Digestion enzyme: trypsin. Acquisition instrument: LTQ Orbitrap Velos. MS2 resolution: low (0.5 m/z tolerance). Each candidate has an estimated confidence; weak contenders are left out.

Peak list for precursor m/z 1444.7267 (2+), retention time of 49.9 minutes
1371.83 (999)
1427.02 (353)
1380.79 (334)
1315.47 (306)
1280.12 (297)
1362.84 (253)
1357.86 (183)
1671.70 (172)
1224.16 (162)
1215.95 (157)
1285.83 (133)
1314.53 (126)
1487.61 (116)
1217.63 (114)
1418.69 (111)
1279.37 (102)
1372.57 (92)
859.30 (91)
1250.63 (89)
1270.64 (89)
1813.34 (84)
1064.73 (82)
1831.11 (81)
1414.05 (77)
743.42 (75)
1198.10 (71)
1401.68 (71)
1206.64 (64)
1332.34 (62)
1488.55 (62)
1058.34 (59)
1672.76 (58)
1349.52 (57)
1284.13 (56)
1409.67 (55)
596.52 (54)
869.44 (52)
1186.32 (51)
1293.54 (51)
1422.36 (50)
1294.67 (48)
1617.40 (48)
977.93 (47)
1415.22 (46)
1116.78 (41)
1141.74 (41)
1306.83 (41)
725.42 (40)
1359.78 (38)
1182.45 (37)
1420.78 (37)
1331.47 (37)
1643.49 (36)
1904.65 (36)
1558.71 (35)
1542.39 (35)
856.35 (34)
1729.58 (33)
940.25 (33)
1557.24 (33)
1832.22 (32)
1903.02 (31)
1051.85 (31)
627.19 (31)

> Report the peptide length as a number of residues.
The peptide has 25 residues.

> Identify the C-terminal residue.
Lysine, i.e. K.

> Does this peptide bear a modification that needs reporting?
No, nothing to report.

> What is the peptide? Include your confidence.
1) YHAASAEEQATIERNPYTIFHQALK 99%

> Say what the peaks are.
[(725.42, "y6-H2O"), (743.42, "y6"), (859.30, "b8"), (1058.34, "b10"), (1217.63, "y10"), (1250.63, "y22-H2O++ or y22-NH3++"), (1270.64, "b22-H2O++"), (1285.83, "y23-H2O++"), (1315.47, "b23++"), (1371.83, "b24++"), (1401.68, "b13"), (1487.61, "y12"), (1488.55, "y12 isotope"), (1671.70, "b15"), (1672.76, "b15 isotope"), (1831.11, "y15"), (1832.22, "y15 isotope")]